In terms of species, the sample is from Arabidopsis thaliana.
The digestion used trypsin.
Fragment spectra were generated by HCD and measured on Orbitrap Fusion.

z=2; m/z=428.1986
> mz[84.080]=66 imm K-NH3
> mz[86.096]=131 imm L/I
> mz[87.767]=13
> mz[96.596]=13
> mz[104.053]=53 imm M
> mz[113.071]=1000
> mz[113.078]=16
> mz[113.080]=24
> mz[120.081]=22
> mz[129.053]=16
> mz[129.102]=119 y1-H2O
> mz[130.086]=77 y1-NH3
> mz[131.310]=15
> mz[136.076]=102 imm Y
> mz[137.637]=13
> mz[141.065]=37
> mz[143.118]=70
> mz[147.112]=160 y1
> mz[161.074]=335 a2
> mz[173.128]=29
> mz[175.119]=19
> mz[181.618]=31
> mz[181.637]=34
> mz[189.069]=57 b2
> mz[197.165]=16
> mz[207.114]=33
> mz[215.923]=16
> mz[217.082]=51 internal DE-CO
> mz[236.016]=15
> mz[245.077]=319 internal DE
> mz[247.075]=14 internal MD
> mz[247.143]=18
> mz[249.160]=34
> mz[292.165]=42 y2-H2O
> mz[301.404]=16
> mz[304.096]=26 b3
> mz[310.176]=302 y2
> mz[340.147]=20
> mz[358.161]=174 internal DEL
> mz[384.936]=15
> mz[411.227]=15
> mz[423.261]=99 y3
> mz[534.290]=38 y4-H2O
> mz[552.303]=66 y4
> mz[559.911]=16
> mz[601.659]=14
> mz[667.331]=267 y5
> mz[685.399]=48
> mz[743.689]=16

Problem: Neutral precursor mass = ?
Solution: Using (m/z − 1.00728) × 2, the mass is 854.383 Da.

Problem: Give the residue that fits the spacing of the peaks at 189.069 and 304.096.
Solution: A difference of 115.027 is observed; it matches aspartate (D), residue mass 115.027.

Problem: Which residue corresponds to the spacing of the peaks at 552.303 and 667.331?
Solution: Gap 115.028: aspartate (D), residue mass 115.027.

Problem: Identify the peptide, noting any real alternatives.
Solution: GMDELYK
Assignment confidence: firm

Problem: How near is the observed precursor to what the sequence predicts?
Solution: Referenced to the computed m/z of 428.1995, the error is -2.1 ppm.